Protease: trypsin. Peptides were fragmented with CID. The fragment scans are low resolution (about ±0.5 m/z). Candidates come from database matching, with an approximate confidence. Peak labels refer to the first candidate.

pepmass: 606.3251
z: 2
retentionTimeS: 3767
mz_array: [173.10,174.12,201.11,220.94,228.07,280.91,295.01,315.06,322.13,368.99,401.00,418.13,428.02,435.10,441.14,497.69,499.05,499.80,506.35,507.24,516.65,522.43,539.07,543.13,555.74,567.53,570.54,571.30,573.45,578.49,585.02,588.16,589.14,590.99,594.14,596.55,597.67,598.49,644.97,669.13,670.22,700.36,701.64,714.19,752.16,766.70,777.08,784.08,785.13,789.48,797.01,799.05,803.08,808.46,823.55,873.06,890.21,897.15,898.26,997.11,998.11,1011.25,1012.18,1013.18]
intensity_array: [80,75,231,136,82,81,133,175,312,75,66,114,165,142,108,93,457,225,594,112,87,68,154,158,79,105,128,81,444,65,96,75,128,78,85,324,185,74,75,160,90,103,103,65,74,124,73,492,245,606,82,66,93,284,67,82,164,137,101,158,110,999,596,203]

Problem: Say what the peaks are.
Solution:
- y2 +FR, 322.13
- y3 +L, 435.10
- y5 +YA, 669.13
- y6 +D, 784.08
- y7 +L, 897.15
- y8 +N, 1011.25
- y9^2 +V, 555.74
- b2 +TV, 201.11
- b3 +N, 315.06
- b4 +L, 428.02
- b5 +D, 543.13
- b7 +YA, 777.08
- b8 +L, 890.21
- y3-17, 418.13
- a2, 173.10
- y8^2 or y4, 506.35
- y5 13C, 670.22
- y6 13C, 785.13
- y7 13C, 898.26
- y8 13C, 1012.18

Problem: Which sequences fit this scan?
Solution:
1. TVNLDYALFR	99%

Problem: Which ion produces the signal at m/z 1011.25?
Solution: The ion at m/z 1011.25 is y8, corresponding to the last 8 residues (NLDYALFR), charge 1+.